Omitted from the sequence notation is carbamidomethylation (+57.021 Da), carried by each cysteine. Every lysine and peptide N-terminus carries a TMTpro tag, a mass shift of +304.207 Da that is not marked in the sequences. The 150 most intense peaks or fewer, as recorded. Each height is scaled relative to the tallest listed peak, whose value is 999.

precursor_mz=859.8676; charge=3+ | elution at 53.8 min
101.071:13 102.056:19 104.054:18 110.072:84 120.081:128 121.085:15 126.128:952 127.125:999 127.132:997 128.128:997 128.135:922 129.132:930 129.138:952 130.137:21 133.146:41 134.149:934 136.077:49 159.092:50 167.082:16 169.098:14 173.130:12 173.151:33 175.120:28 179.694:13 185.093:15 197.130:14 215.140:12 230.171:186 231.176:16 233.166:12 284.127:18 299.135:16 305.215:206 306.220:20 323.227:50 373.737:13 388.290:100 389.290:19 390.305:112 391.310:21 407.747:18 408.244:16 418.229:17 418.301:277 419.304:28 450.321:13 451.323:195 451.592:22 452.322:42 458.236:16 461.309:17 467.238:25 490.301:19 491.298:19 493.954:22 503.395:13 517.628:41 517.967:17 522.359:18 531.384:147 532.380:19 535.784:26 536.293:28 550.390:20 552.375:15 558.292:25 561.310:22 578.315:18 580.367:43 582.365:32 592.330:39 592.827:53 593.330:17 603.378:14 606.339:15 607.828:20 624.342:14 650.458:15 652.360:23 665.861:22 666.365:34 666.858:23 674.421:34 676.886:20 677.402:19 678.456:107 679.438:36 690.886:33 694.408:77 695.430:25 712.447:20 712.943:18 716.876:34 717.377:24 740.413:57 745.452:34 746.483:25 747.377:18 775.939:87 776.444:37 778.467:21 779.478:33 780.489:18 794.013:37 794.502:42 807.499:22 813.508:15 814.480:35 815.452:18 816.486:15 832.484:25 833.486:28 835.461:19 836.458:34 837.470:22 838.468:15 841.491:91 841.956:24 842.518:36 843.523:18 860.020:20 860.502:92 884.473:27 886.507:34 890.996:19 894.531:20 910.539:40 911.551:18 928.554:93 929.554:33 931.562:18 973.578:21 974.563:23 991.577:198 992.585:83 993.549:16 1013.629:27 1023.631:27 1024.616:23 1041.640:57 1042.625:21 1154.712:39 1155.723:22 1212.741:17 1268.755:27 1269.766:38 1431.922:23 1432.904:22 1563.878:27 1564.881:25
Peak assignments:
  451.323 y(1) +K
  580.367 y(2) +E
  694.408 y(3) +N
  807.499 y(4) +I
  894.531 y(5) +S
  991.577 y(6) +P
  712.447 y(7)^2 +K
  418.301 b(1) +I
  531.384 b(2) +I
  678.456 b(3) +F
  928.554 b(5) +YS
  1041.640 b(6) +L
  1154.712 b(7) +I
  794.013 b(8)^2 +K
  973.578 y(6)-H2O
  974.563 y(6)-NH3
  910.539 b(5)-H2O
  1023.631 b(6)-H2O
  390.305 a(1)
  503.395 a(2)
  650.458 a(3)
  102.056 immonium E
  120.081 immonium F
  136.077 immonium Y
  305.215 tag ion
  126.128 reporter ion
  127.125 reporter ion
  127.132 reporter ion
  128.128 reporter ion
  128.135 reporter ion
  129.132 reporter ion
  129.138 reporter ion
  130.137 reporter ion
  133.146 reporter ion
  134.149 reporter ion
  121.085 immonium F M+1
  306.220 tag ion M+1
  391.310 a(1) M+1
  419.304 b(1) M+1
  452.322 y(1) M+1
  712.943 y(7)^2 M+1
  929.554 b(5) M+1
  992.585 y(6) M+1
  1155.723 b(7) M+1
Candidate sequences:
1. IIFYSLIKPSINEK, probability 0.99
Modifications: only the fixed ones
Mass error: +1.8 ppm
Explained intensity: 77%
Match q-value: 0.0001
Source protein: ATP-dependent RNA helicase SUPV3L1, mitochondrial (Supv3l1, Q80YD1)
Position in protein: 438-451
Organism: Mus musculus

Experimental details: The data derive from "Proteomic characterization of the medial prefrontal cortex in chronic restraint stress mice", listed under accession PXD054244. Sample from Mus musculus. Experimental condition: material: medial prefrontal cortex. Protease: trypsin. The mass spectrometer was Orbitrap Fusion Lumos.